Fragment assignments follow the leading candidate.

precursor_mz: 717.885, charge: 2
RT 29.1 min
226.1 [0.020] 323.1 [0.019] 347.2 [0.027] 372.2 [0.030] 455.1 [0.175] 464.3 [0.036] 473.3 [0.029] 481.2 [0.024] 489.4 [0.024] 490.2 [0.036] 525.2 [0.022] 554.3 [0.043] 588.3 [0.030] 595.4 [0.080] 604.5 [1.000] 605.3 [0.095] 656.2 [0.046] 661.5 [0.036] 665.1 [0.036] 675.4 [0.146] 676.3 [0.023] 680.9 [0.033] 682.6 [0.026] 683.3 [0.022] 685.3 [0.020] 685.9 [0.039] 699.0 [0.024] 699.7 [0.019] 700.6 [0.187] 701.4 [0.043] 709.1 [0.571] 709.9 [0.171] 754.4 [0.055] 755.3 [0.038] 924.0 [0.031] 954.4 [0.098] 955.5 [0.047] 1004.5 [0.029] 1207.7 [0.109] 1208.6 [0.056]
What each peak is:
323.1  y3-H2O
455.1  y5
464.3  b5-NH3
481.2  b5
604.5  y13++
709.1  precursor-H2O++
754.4  y8
954.4  y10
955.5  y10 isotope
1207.7  y13
1208.6  y13 isotope
Candidates:
  QVPGVSIANNGGHGK (confidence 90%)
Modifications: none
Molecular formula: C60H99N21O20
Monoisotopic mass: 1433.7375 Da
Share of listed intensity explained: 61%
Bond coverage: 4 of 14
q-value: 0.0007
Order not shown by the fragments: Q1-V2, P3-V5, S6-I7, A8-N10, G11-K15

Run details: Sample conditions: organism: Azotobacter chroococcum; strain: NCIMB 8003; material: cells. Peptides were generated by digestion with trypsin. Acquisition: CID on Orbitrap Fusion. The fragment scans are low resolution (about ±0.5 m/z).